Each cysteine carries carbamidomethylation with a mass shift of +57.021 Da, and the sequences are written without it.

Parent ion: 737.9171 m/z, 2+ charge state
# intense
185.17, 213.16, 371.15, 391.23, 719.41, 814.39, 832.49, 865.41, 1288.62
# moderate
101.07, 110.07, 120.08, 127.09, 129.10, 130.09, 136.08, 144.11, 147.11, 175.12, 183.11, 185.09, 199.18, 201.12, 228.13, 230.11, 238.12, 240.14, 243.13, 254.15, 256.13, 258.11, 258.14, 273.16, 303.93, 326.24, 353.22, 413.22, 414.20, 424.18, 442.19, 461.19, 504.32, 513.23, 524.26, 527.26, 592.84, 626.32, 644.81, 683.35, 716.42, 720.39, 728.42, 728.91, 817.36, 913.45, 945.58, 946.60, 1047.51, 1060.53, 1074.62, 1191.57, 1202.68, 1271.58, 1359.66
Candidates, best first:
1. K[Carbamyl]TQEILSQLPFK, 85%
Mods: carbamylation on K1 | Calculated mass: 1473.8191 Da | Precursor error: +0.4 ppm | Cleavages seen: 8 of 11 | Protein's organism: Mus musculus | Observed mass: 1473.820 Da
Peak assignments: y1 (147.11), y3 (391.23), y4 (504.32), y6 (719.41), y7 (832.49), y8 (945.58), y9 (1074.62), y10 (1202.68), b2 (273.16), y1-H2O (129.10), y1-NH3 (130.09), y10-H2O 2+ (592.84), b2-NH3 (256.13), b4-NH3 (513.23), b5-NH3 (626.32), a1 (144.11), precursor-H2O 2+ (728.91), immonium Q (101.07), immonium F (120.08)

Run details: Organism(s): Mus musculus. Conditions of this sample: genotype: wild type; health: healthy. Enzyme used for proteolysis: trypsin. The measurements used Q Exactive HF-X as the mass spectrometer and HCD for fragmentation.